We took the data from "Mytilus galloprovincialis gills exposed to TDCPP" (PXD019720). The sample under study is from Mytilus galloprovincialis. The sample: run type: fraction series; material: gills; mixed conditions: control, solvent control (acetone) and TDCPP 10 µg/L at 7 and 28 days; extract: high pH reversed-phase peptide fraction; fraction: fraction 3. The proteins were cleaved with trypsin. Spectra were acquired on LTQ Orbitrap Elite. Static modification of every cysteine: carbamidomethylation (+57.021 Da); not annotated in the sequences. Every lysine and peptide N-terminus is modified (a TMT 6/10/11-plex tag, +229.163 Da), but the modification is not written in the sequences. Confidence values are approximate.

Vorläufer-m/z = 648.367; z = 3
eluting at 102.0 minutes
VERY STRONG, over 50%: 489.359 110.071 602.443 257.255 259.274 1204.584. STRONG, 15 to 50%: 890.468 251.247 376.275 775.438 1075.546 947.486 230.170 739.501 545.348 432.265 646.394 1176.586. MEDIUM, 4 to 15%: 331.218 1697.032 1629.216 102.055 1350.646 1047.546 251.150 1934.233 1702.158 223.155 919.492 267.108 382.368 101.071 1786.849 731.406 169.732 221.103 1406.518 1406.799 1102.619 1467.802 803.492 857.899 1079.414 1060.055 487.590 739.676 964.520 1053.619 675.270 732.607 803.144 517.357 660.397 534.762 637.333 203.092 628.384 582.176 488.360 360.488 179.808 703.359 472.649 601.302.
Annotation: 376.275 (y(1) +K), 489.359 (y(2) +L), 602.443 (y(3) +L), 739.501 (y(4) +H), 1053.619 (y(7) +GQE), 331.218 (b(1) +T), 432.265 (b(2) +T), 545.348 (b(3) +L), 646.394 (b(4) +T), 775.438 (b(5) +E), 890.468 (b(6) +N[Deamidated]), 947.486 (b(7) +G), 1075.546 (b(8) +Q), 1204.584 (b(9) +E), 628.384 (b(4)-H2O), 517.357 (a(3)), 919.492 (a(7)), 1047.546 (a(8)), 1176.586 (a(9)), 223.155 (int(HL-CO)), 251.150 (int(HL)), 267.108 (int(EH)), 101.071 (immonium Q), 102.055 (immonium E), 110.071 (immonium H), 230.170 (intact tag)
Rank 1: TTLTEN[Deamidated]GQEHLLK
ID confidence: 0.99
Next best: nothing close
Formula: C79[13C]8H145N19[15N]2O28; Explained intensity: 64%; Cleavages seen: 12 of 12; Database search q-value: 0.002; Precursor neutral mass: 1942.079 Da; Order taken from the database: none